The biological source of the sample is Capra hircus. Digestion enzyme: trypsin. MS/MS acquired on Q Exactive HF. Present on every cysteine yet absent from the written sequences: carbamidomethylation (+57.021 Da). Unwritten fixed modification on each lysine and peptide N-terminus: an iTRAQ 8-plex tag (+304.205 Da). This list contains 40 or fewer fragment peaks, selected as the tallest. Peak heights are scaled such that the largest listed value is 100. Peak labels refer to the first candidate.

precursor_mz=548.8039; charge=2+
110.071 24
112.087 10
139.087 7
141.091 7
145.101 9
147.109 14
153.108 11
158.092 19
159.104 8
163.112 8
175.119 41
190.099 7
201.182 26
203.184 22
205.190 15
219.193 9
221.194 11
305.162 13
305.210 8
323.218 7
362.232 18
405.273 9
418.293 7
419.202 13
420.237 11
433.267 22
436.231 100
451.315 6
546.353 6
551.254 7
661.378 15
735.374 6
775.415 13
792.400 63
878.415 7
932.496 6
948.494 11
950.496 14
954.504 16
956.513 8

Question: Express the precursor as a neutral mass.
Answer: Computed: 1095.593 Da. Method: (m/z − 1.00728) × 2.

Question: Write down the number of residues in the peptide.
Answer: 8 residues in total.

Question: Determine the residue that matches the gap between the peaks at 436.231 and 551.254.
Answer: The peaks are 115.023 apart, matching aspartate (D) with residue mass 115.027.

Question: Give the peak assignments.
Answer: 175.119 is y1 +R | 436.231 is y4 +GGF | 551.254 is y5 +D | 735.374 is y7 +AL | 362.232 is b1 +G | 433.267 is b2 +A | 546.353 is b3 +L | 661.378 is b4 +D | 775.415 is b6 +GG | 158.092 is y1-NH3 | 305.162 is y2-NH3 | 419.202 is y4-NH3 | 405.273 is a2 | 112.087 is immonium R-NH3 | 305.210 is whole tag

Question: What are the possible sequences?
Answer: GALDGGFR, near certain, 99%